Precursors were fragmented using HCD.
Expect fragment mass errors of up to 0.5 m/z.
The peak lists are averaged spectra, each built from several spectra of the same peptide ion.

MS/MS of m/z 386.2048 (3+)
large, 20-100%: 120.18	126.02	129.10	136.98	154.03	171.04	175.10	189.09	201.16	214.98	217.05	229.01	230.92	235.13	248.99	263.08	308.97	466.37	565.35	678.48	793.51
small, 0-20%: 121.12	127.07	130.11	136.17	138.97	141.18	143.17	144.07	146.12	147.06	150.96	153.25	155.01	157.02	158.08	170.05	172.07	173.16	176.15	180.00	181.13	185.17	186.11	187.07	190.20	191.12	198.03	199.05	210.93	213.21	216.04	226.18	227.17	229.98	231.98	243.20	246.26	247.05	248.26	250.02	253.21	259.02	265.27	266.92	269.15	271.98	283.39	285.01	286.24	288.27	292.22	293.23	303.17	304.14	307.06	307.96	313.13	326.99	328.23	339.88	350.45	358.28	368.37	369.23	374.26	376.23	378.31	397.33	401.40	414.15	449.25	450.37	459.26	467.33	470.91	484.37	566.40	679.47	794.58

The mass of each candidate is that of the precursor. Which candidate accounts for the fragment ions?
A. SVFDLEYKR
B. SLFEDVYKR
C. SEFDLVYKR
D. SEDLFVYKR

Result: C, SEFDLVYKR. Tally of matched b and y ions: 5 for A, 6 for B, 11 for C and 7 for D.

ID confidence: confident, 99%
Peak annotations: F immonium = 120.18, Y immonium = 136.17, y1 = 175.10, a2 = 189.09, b2-H2O = 199.05, b2 = 217.05, y2-NH3 = 286.24, y2 = 303.17, y5²⁺ = 339.88, y3-NH3 = 449.25, y3-NH3 isotope = 450.37, y3 = 466.37, y3 isotope = 467.33, y4 = 565.35, y4 isotope = 566.40, y5 = 678.48, y5 isotope = 679.47, y6 = 793.51, y6 isotope = 794.58